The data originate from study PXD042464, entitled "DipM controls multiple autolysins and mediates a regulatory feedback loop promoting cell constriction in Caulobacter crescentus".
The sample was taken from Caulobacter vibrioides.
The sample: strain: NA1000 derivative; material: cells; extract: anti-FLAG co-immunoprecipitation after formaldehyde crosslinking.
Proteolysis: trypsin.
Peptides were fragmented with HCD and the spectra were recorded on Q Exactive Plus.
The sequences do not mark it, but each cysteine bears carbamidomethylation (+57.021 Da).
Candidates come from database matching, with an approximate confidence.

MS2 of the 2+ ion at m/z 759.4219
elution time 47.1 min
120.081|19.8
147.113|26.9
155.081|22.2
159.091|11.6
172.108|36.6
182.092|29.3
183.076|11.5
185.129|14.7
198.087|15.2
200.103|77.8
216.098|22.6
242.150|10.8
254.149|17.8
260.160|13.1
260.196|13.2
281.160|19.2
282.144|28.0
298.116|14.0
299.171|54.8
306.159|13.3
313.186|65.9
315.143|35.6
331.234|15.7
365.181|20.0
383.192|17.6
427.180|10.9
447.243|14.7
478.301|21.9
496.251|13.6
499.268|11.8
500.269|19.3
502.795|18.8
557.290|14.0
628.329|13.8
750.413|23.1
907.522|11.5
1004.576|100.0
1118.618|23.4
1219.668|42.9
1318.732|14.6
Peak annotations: 147.113 y1, 260.196 y2, 331.234 y3, 478.301 y4, 907.522 y8, 1004.576 y9, 502.795 y9 2+, 1118.618 y10, 1219.668 y11, 1318.732 y12, 200.103 b2, 299.171 b3, 182.092 b2-H2O, 183.076 b2-NH3, 281.160 b3-H2O, 282.144 b3-NH3, 383.192 b4-NH3, 496.251 b5-H2O, 172.108 a2, 750.413 parent-H2O 2+, 185.129 int AI, 198.087 int TN-H2O, 216.098 int TN, 120.081 imm(F)
Possible peptides:
1. QAVTNPTNTLFAIK | 99%
PTMs: none
Formula: C68H112N18O21
Precursor mass error: +2.8 ppm
Share of listed intensity explained: 69%
Taxon: Caulobacter vibrioides
Observed mass: 1516.829 Da
Residues whose order the peaks leave open: Q1-A2, T7-L10